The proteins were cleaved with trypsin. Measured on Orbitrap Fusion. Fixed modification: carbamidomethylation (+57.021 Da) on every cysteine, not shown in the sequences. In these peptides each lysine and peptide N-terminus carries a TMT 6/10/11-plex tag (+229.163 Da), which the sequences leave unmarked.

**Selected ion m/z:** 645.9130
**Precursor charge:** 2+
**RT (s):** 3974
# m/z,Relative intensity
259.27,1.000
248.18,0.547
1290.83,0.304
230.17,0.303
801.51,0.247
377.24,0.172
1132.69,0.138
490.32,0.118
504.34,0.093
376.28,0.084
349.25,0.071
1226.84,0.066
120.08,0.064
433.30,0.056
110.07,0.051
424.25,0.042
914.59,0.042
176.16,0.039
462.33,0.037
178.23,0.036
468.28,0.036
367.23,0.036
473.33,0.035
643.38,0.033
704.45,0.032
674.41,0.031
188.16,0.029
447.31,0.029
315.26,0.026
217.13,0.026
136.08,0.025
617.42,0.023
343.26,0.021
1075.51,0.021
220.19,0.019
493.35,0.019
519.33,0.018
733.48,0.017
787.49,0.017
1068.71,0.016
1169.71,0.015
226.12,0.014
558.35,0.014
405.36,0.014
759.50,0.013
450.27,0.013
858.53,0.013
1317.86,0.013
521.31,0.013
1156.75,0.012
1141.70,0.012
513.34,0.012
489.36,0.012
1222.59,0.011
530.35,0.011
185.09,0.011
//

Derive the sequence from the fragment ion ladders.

The precursor at m/z 645.9130 with charge 2+ has a neutral mass of 1289.811 Da.

y ions read from the C-terminal end; the starting point is water plus a proton (19.018):
y1 376.28: +357.26 = K(+229.16)
y2 433.30: +57.02 = G
y3 504.34: +71.04 = A
y4 617.42: +113.08 = L/I
y5 704.45: +87.03 = S
y6 801.51: +97.06 = P
y7 914.59: +113.08 = L/I
Going from the last y ion to the whole peptide (MH+): 376.23 = F with the terminal +229.16

b series from the N-terminal end, starting value H+ (1.007):
b1 377.24: +376.23 = F with the terminal +229.16
b2 490.32: +113.08 = L/I
b4 674.41: +184.09 = a gap consistent with P + S
b5 787.49: +113.08 = L/I
b6 858.53: +71.04 = A
Final b -> MH+ less water: 414.28 = a gap consistent with G + K(+229.16)

Record: peptide FLPSIAGK, matched; mass 1289.811 Da, calculated. Note that the steps do not separate L from I.

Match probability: 99%
Marked peaks: {"376.28": "y1", "433.30": "y2", "504.34": "y3", "617.42": "y4", "704.45": "y5", "801.51": "y6", "914.59": "y7", "377.24": "b1", "490.32": "b2", "674.41": "b4", "787.49": "b5", "858.53": "b6", "349.25": "a1", "462.33": "a2", "759.50": "a5", "1290.83": "parent", "120.08": "F immonium", "230.17": "tag ion"}